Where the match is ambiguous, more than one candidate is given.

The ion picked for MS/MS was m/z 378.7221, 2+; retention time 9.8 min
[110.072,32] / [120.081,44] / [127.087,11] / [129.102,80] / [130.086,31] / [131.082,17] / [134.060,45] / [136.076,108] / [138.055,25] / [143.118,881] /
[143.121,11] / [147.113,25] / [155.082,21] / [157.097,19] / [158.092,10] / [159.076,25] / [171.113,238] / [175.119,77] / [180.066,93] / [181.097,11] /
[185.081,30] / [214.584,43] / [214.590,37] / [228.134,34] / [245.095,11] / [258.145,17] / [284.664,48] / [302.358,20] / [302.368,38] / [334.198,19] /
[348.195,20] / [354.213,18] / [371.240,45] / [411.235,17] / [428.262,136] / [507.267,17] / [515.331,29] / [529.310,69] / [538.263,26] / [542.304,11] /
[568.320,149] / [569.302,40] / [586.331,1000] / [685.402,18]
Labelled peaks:
127.09 int. GP-CO
129.10 int. VG-CO
131.08 int. GT-CO
143.12 a2
155.08 int. GP
157.10 int. VG
158.09 y1-NH3
159.08 int. GT
171.11 b2
175.12 y1
228.13 b3
258.15 int. VGT
284.66 y6-H2O++
334.20 y7-H2O++
354.21 y3-NH3
371.24 y3
411.24 y4-NH3
428.26 y4
529.31 y5
568.32 y6-H2O
569.30 y6-NH3
586.33 y6
685.40 y7
ID: AVGTGPVR
Confidence: 99%
Precursor error: +0.9 ppm; Share of listed intensity explained: 81%; Cleavages seen: 6 of 7; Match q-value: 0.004; Precursor neutral mass: 755.430 Da; Residues whose order the peaks leave open: P6-V7

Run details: The sample originates from Legionella pneumophila. Sucrose gradient membrane fractionation into 12 fractions, optional 8 M urea extraction, SDS-PAGE, in-gel trypsin/chymotrypsin digestion; Easy-nLC 1200 reversed phase 57 or 87 min gradient, Q Exactive HF data-dependent HCD. Proteolysis was carried out with trypsin. Fragmented using HCD.